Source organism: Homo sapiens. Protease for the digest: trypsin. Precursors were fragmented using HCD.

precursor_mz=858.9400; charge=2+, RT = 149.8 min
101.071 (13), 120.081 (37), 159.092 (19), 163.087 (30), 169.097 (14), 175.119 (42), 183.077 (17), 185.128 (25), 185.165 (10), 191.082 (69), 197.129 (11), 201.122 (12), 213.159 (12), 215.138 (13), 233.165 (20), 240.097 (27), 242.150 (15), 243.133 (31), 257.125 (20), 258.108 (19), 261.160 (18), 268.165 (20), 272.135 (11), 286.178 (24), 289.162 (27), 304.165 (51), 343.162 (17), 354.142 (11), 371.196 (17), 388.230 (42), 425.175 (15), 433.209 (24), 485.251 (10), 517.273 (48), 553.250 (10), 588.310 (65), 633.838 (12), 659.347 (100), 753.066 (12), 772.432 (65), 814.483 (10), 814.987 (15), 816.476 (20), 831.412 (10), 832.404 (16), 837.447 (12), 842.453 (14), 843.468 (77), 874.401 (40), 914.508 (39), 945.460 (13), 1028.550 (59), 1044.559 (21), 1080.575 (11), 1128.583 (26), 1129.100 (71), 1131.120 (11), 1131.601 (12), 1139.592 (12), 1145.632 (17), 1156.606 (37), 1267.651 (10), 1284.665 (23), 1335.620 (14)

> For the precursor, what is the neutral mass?
1715.865 Da, which is the difference m/z − 1.00728 multiplied by 2.

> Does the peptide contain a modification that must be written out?
Yes. What should be reported: carbamylation on the N-terminus.

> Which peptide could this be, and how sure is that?
1. [Carbamyl]-FLEQQNAALAAEVNR (almost certain, 99%)

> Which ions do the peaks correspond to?
175.119 y1, 289.162 y2, 388.230 y3, 517.273 y4, 588.310 y5, 659.347 y6, 772.432 y7, 843.468 y8, 914.508 y9, 1028.550 y10, 1156.606 y11, 1284.665 y12, 191.082 b1, 304.165 b2, 433.209 b3, 874.401 b7, 272.135 y2-NH3, 633.838 y12-H2O²⁺, 163.087 a1, 185.128 internal-AL, 215.138 internal-LE-CO, 240.097 internal-EQ-H2O, 243.133 internal-LE, 257.125 internal-QQ, 258.108 internal-EQ, 343.162 internal-EVN, 101.071 Imm-Q, 120.081 Imm-F

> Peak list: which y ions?
y1, y2, y3, y4, y5, y6, y7, y8, y9, y10, y11 and y12.

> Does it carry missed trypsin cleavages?
Missed cleavages: none.

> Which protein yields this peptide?
Desmin (DES, P17661), residues 128 to 142.